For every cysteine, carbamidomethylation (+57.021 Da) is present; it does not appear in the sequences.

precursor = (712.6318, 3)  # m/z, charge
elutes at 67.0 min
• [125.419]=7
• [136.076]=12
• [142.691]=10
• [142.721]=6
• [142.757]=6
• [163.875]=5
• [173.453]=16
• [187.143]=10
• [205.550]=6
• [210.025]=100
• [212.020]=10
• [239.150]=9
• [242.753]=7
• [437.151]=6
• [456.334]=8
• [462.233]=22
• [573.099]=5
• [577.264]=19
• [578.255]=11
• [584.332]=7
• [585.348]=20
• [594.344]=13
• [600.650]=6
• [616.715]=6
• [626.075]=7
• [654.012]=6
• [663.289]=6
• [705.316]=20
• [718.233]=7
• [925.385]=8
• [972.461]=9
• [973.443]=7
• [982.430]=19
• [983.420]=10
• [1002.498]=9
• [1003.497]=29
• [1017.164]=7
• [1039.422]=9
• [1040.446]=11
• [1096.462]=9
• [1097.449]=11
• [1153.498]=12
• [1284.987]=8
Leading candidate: HQGGWTDGGSGGGGGYQDGGYR[+10.0083]
Probability correct: 90%
Calculated mass: 2134.8717 Da; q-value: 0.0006; Source protein: Protein FAM98A (FAM98A, Q8NCA5); Taxon: Homo sapiens; Measured neutral mass: 2134.874 Da
Peaks accounted for: Y immonium at 136.076 | y4 at 462.233 | y5 at 577.264 | y6 at 705.316 | y9 at 982.430 | y11 at 1096.462 | b12 at 1097.449 | y12 at 1153.498

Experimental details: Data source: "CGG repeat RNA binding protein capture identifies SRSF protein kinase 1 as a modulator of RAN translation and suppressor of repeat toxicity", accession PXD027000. The sample under study is from Homo sapiens. The study captures proteins bound to CGG repeat RNA inside cells to find regulators of repeat-associated non-AUG (RAN) translation in FXTAS. HEK293T cells were SILAC-labelled, with light cells expressing a PP7-tagged AUG-nLuc control RNA, medium cells a CGG100 repeat RNA and heavy cells a GGGGCC70 repeat RNA. Tagged RNAs were pulled down via FLAG-tagged PP7 coat protein under basal conditions or after thapsigargin-induced stress, in two independent experiments. Sample conditions: strain: HEK293T; material: cells; extract: FLAG pull-down of PP7-tagged RNA. Protease for the digest: trypsin. Measured on Orbitrap Fusion (HCD).